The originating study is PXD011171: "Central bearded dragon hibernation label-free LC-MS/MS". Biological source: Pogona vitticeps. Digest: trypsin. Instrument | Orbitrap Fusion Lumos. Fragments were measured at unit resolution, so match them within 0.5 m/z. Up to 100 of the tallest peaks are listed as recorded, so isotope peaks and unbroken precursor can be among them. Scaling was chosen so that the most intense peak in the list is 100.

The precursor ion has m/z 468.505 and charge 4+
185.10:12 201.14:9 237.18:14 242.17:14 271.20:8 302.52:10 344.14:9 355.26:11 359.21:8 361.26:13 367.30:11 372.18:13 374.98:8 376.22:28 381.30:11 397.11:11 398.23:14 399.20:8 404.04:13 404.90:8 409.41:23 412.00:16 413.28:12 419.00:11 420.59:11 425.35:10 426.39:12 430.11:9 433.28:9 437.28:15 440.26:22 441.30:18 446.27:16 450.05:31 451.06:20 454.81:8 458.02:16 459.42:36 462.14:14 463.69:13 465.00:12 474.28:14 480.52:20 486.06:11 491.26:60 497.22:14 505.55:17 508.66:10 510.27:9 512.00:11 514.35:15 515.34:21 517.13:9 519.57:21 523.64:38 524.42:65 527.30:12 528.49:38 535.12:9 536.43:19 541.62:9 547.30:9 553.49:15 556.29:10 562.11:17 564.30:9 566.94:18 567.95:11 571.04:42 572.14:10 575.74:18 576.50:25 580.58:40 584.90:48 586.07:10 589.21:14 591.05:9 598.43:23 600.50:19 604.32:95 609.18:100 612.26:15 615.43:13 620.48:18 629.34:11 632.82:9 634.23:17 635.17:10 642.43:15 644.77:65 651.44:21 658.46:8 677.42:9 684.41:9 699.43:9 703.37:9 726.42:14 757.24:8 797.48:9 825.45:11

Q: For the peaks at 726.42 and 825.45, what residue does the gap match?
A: Gap: 99.03 | Match: valine (V) | Residue mass: 99.07

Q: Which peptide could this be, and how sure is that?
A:
* NRTPEKVTELVLDNSR (prob. 0.99)

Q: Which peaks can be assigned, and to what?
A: 604.32: y5+, 491.26: y4+, 584.90: b10++, 528.49: b9++, 523.64: y9++, 376.22: y3+, 598.43: b5+, 726.42: b6+, 372.18: b3+, 825.45: b7+, 703.37: y6+, 271.20: b2+

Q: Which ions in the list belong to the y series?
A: y3, y4, y5, y6 and y9.

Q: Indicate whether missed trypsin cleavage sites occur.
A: 2 altogether: after R2 and K6.